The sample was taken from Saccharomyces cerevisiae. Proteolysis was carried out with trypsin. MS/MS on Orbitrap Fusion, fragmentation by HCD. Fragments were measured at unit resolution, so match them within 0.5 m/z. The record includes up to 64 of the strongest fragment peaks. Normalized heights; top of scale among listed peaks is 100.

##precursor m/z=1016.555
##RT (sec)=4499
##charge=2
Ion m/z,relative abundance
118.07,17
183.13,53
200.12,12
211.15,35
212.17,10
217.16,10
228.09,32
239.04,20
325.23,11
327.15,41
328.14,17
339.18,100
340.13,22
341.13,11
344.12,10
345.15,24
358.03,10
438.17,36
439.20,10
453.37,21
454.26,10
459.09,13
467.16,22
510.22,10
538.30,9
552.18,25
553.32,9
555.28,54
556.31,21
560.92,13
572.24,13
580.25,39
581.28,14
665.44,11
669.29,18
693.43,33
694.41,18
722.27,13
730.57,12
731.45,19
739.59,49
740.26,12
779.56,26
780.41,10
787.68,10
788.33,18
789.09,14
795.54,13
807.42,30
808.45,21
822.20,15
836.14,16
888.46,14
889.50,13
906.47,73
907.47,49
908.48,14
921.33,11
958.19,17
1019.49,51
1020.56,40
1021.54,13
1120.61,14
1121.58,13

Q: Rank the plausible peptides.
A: HTLDIINVLTDQNPIQVV
Estimated confidence: firm, 99%
Runners-up: -

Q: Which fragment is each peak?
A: 906.47 (b(8)); 555.28 (y(5)); 1019.49 (b(9)); 907.47 (b(8) iso1); 739.59 (b(13) 2+); 327.15 (y(3)-H2O); 1020.56 (b(9) iso1); 580.25 (b(5)); 211.15 (a(2)); 693.43 (b(6)); 807.42 (b(7)); 345.15 (y(3)); 467.16 (b(4)); 556.31 (y(5) iso1); 239.04 (b(2)); 669.29 (y(6)); 694.41 (b(6) iso1); 118.07 (y(1)); 1120.61 (b(10)); 888.46 (b(8)-H2O); 581.28 (b(5) iso1); 560.92 (b(10) 2+); 1121.58 (b(10) iso1); 665.44 (a(6)); 217.16 (y(2)); 538.30 (y(5)-NH3)

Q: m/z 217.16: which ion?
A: The peak at m/z 217.16 is assigned to y(2), which represents the last 2 residues (VV), charge 1+.

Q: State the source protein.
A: Small ribosomal subunit protein uS7 (RPS5, P26783), residues 116 to 133.

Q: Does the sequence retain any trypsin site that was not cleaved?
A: No, none.

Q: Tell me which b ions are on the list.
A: b2, b4, b5, b6, b7, b8, b9, b10 and b13.